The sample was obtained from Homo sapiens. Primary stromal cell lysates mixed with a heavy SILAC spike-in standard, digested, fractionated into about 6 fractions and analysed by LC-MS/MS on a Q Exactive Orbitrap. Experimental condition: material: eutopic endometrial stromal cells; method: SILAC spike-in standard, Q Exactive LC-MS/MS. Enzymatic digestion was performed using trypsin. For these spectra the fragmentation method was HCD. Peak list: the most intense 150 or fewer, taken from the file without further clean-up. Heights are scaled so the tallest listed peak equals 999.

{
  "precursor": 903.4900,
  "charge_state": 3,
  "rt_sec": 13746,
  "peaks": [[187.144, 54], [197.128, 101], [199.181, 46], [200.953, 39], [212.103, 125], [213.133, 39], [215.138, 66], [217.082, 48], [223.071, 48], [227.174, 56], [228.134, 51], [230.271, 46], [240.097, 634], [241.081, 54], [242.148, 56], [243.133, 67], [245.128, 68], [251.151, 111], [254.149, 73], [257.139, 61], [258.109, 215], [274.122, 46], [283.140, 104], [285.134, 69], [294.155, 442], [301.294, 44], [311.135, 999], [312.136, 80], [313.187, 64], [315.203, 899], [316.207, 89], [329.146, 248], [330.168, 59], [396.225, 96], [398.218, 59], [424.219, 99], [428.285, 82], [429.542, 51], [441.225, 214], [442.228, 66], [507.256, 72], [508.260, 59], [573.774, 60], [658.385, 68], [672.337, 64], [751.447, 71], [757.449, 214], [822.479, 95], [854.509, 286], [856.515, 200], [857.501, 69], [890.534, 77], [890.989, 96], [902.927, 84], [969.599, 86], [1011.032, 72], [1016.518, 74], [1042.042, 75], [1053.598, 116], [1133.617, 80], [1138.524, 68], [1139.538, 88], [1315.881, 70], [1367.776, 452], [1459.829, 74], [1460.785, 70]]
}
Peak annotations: 315.203 (y3), 428.285 (y4), 757.449 (y7), 856.515 (y8), 969.599 (y9), 1133.617 (y21++), 258.109 (b2), 329.146 (b3), 240.097 (b2-H2O), 241.081 (b2-NH3), 311.135 (b3-H2O), 424.219 (b4-H2O), 187.144 (TL-CO internal), 197.128 (TL-H2O internal), 199.181 (LL-CO internal), 215.138 (TL internal), 217.082 (SE internal), 227.174 (LL internal), 242.148 (LQ internal), 243.133 (LE internal), 313.187 (QAL internal), 330.168 (SEL internal), 312.136 (b3-H2O M+1), 316.207 (y3 M+1)
Peptide: EQALSTLQLEHTSTQALVSELLPAK isolated at M+1 [90%]
Mods: none
Explained intensity: 53%
Protein match: Nuclear mitotic apparatus protein 1 (NUMA1, Q14980)
Location: 1340-1364